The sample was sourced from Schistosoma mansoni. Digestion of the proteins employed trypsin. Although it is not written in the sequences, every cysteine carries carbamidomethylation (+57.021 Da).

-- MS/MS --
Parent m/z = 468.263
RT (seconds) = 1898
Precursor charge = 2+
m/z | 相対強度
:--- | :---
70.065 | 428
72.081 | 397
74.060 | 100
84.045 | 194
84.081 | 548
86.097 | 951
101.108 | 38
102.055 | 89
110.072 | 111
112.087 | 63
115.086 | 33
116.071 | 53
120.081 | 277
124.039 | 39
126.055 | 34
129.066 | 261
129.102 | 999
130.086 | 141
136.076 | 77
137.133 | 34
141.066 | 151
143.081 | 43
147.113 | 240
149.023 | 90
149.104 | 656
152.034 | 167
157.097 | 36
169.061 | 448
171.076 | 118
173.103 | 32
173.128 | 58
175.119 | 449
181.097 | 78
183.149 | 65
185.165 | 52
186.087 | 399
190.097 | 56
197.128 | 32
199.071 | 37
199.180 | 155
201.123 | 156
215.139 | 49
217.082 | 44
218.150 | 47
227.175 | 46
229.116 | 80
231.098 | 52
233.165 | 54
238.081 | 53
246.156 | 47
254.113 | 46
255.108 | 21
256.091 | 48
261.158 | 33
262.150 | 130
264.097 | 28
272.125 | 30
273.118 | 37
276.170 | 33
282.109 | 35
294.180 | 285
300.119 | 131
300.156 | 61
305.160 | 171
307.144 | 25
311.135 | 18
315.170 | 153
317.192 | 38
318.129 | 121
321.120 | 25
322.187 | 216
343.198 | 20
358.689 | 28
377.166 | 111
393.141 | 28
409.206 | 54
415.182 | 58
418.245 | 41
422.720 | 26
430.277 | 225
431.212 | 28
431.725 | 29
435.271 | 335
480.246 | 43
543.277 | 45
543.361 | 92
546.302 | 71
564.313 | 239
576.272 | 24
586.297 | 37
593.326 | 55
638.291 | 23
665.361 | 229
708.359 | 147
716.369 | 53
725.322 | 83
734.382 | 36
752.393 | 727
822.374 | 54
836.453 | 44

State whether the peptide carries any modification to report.
No, nothing to report.

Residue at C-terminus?
It is lysine (K).

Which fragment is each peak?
[(147.113, "y1"), (294.180, "y2"), (409.206, "y3"), (480.246, "y4"), (593.326, "y5"), (708.359, "y6"), (836.453, "y7"), (343.198, "b3"), (129.102, "y1-18"), (130.086, "y1-17"), (276.170, "y2-18"), (72.081, "imm. V"), (84.081, "imm. K-17"), (86.097, "imm. L/I"), (101.108, "imm. K"), (120.081, "imm. F")]

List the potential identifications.
VKDLADFK
Certainty: confident
Further peaks fit a co-eluting peptide: GQSTEIFR, 2+, precursor 469.24. Ions: y1 175.119, b2 186.087, b3 273.118, y2 322.187, y3 435.271, y4 564.313, y5 665.361, y6 752.393